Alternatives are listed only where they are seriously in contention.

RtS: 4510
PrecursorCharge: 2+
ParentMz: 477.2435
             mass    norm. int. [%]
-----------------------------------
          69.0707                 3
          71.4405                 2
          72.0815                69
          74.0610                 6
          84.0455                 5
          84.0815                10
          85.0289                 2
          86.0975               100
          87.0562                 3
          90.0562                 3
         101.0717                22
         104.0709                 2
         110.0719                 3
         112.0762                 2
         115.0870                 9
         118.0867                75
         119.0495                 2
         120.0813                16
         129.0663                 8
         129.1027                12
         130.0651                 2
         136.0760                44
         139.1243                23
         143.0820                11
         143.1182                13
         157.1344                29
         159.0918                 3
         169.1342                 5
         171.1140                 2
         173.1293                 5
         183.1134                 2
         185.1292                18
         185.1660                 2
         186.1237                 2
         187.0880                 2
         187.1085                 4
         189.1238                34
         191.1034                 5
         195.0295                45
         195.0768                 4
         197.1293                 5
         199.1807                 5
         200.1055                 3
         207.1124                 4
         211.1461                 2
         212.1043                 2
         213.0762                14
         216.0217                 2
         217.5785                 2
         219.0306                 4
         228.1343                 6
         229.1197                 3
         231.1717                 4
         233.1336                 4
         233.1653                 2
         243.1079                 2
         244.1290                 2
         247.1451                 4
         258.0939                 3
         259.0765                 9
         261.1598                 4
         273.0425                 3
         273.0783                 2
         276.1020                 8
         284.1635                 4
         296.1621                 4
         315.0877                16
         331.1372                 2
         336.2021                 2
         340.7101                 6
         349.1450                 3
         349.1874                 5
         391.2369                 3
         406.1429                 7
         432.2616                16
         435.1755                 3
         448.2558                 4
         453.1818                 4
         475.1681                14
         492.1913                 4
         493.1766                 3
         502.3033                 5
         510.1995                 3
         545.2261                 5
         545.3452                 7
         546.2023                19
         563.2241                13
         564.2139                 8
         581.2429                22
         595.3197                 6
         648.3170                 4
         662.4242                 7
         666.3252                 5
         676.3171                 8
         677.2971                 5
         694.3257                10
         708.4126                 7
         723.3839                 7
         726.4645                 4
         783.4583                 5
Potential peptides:
1) QM[+15.9949]FSAIAAV	almost certain, 99%
Mods: oxidation on M2
Calculated mass: 952.4688 Da
Error: +3.8 ppm
Explained intensity: 53%
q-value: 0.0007
Protein: Transcription elongation factor SPT6 (SUPT6H, Q7KZ85)
Location: 1562-1570
Precursor neutral mass: 952.472 Da
Annotation: 72.0815 imm(V), 84.0455 imm(Q-NH3), 86.0975 imm(L/I), 101.0717 a1, 115.0870 internal AA-CO, 118.0867 y1, 120.0813 imm(F), 143.0820 internal AA, 157.1344 internal AI-CO, 171.1140 y2-H2O, 185.1292 internal AI, 189.1238 y2, 212.1043 b2-CH4SO, 258.0939 b2-H2O, 259.0765 b2-NH3, 276.1020 b2, 406.1429 b3-NH3, 453.1818 internal M[+15.9949]FSA, 492.1913 b4-H2O, 493.1766 b4-NH3, 510.1995 b4, 563.2241 b5-H2O, 564.2139 b5-NH3, 581.2429 b5, 666.3252 a6, 676.3171 b6-H2O, 677.2971 b6-NH3, 694.3257 b6

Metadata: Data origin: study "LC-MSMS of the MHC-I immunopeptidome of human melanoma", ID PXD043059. The sample material stems from Homo sapiens. Recorded for this sample: extract: MHC class I immunoprecipitated peptides. The peptides went into the measurement without being digested by a protease. Instrument for these spectra: orbitrap.